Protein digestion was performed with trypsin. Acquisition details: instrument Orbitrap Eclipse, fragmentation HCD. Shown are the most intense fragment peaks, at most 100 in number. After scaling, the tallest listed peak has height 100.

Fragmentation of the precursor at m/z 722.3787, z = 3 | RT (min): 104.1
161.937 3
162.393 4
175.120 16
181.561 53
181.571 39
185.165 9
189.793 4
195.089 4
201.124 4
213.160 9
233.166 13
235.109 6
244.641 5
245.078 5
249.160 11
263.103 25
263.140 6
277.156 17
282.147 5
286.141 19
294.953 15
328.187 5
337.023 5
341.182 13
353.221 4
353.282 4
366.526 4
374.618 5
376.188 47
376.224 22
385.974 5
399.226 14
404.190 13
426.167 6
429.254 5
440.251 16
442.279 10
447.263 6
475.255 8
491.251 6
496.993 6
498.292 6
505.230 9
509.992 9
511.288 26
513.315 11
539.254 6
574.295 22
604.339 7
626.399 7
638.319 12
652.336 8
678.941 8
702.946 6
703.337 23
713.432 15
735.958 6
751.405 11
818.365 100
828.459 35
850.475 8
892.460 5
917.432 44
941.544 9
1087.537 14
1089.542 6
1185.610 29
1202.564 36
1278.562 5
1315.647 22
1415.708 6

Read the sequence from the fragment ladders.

For the precursor at m/z 722.3787 in charge state 3+, the neutral mass is 2164.114 Da.

The y ions, taken from the C-terminus, build up from water plus a proton (19.018):
y1 175.120: +156.102 = R
y3 404.190: +229.070 = a gap, perhaps D + N
y? 574.295: +170.105 = a gap, perhaps A + V, or G + L/I
y? 703.337: +129.042 = E
y? 818.365: +115.028 = D
y? 917.432: +99.067 = V
y? 1087.537: +170.105 = a gap, perhaps A + V, or G + L/I
y? 1202.564: +115.027 = D
y? 1315.647: +113.083 = L/I
Beyond the last y ion, up to the whole peptide (MH+): 849.47 = residues not identified by this step

b series (read from the N-terminus; start 1.007, a proton):
b2 263.103: +262.096 = a gap, perhaps D + F, or M + M
b3 376.188: +113.085 = L/I
b4 475.255: +99.067 = V
b5 638.319: +163.064 = Y
b6 751.405: +113.086 = L/I
b7 850.475: +99.070 = V

Combined: <262.096>LVYLVLD<170.105>VDE<170.105><229.070>R. These steps give only the mass of each gap. Each L may be isoleucine.

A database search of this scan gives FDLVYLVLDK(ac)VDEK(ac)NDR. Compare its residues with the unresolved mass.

262.096 = FD (calculated 262.095)
170.105 = K(ac) (calculated 170.106)
170.105 = K(ac) (calculated 170.106)
229.070 = ND (calculated 229.070)
The whole peptide comes to 2164.105 Da, against 2164.114 measured.

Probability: 90%
Labelled peaks:
mz,ion
175.12,y1
185.17,int. LV-CO
213.16,int. LV
235.11,a2
245.08,int. DE
249.16,int. YL-CO
263.10,b2
263.14,int. VY
277.16,int. YL
286.14,int. DK(ac)
328.19,int. DLV
376.19,b3
376.22,int. LVY
399.23,int. LDK(ac)
404.19,y3
447.26,a4
475.26,b4
491.25,int. DLVY
498.29,int. VLDK(ac)
574.30,y4
638.32,b5
703.34,y5
751.41,b6
818.37,y6
850.48,b7
917.43,y7
1087.54,y8
1202.56,y9
1315.65,y10